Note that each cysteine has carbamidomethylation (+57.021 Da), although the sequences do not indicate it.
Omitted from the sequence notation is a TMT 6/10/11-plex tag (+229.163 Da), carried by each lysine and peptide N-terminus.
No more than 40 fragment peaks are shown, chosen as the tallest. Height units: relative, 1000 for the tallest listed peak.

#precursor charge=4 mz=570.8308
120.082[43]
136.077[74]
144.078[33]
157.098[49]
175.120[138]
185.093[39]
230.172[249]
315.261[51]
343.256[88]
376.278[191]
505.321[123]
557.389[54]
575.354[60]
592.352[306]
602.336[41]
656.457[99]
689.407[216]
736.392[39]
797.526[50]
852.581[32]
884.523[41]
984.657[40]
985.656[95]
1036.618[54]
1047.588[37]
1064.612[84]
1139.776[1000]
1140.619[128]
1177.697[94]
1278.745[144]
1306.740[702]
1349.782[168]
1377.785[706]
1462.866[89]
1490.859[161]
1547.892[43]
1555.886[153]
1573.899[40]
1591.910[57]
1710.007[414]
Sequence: IFSRPAYIEALTPSEK (very high)
Chemical formula: C100[13C]8H172N22[15N]2O29 | Monoisotopic mass: 2279.2931 Da | Error: +0.4 ppm | Matched intensity: 61% | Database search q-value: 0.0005 | Taxon: Cupriavidus necator | Order taken from the database: F2-Y7
Fragment annotation: 120.082 Imm-F, 136.077 Imm-Y, 157.098 int(PS-CO), 185.093 int(PS), 230.172 intact tag, 315.261 a1+, 343.256 b1+, 376.278 y1+, 505.321 y2+, 592.352 y3+, 689.407 y4+, 884.523 b6-NH3+, 1036.618 a7+, 1047.588 b7-NH3+, 1064.612 b7+, 1177.697 b8+, 1278.745 a9+, 1306.740 b9+, 1349.782 a10+, 1377.785 b10+, 1462.866 a11+, 1490.859 b11+, 1573.899 b12-H2O+, 1591.910 b12+

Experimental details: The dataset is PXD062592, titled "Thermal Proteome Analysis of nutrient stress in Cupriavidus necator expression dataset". The material is from Cupriavidus necator H16. Conditions of this sample: strain: H16; material: cells. The sample was digested using trypsin. Note that the instrument was Q Exactive. Where isotope peaks gave a fragment's charge, it was converted to its singly charged m/z.